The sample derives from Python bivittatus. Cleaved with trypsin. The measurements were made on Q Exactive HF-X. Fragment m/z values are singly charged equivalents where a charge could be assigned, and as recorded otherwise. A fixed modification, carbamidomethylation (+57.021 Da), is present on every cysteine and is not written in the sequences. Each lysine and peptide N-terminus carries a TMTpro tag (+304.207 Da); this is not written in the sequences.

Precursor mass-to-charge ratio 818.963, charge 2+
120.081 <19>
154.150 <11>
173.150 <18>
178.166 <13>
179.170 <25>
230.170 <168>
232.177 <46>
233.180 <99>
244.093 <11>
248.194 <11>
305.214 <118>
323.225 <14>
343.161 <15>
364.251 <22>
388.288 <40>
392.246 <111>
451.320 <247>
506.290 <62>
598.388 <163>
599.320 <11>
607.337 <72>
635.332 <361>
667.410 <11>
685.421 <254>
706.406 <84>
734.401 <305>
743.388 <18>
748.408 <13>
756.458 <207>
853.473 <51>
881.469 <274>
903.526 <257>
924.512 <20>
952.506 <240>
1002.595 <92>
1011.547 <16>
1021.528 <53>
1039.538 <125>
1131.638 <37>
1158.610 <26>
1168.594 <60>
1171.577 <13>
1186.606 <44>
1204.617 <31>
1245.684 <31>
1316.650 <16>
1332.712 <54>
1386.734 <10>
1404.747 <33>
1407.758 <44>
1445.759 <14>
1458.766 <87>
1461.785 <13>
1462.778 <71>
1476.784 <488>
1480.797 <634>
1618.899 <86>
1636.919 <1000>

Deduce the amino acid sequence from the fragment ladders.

A neutral mass of 1635.911 Da follows from the precursor at m/z 818.963 with charge 2+.

y-ion ladder, read starting at the C-terminus, from H2O plus a proton (19.018):
y1 451.320: +432.302 = K(+304.21)
y2 598.388: +147.068 = F
y3 685.421: +87.033 = S
y4 756.458: +71.037 = A
y5 903.526: +147.068 = F
y6 1002.595: +99.069 = V
y7 1131.638: +129.043 = E
y8 1245.684: +114.046 = N
Gap between the last y ion and the whole peptide (MH+): 391.23 = S with the terminal +304.21

b ions in order from the N-terminus, measured from a proton (1.007):
b1 392.246: +391.239 = S with the terminal +304.21
b2 506.290: +114.044 = N
b3 635.332: +129.042 = E
b4 734.401: +99.069 = V
b5 881.469: +147.068 = F
b6 952.506: +71.037 = A
b7 1039.538: +87.032 = S
b8 1186.606: +147.068 = F
Interval from the last b ion to the full peptide (MH+ less H2O): 432.30 = K(+304.21)

This spectrum was matched to SNEVFASFK, which has a computed mass of 1635.912 Da.

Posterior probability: 0.99
Peak identities: 120.081 [Imm-F], 244.093 [internal-NE], 305.214 [tag ion], 343.161 [internal-NEV], 364.251 [a1], 392.246 [b1], 451.320 [y1], 506.290 [b2], 598.388 [y2], 607.337 [a3], 635.332 [b3], 667.410 [y3-H2O], 685.421 [y3], 706.406 [a4], 734.401 [b4], 756.458 [y4], 853.473 [a5], 881.469 [b5], 903.526 [y5], 924.512 [a6], 952.506 [b6], 1002.595 [y6], 1011.547 [a7], 1021.528 [b7-H2O], 1039.538 [b7], 1131.638 [y7], 1158.610 [a8], 1168.594 [b8-H2O], 1186.606 [b8], 1245.684 [y8], 1636.919 [parent]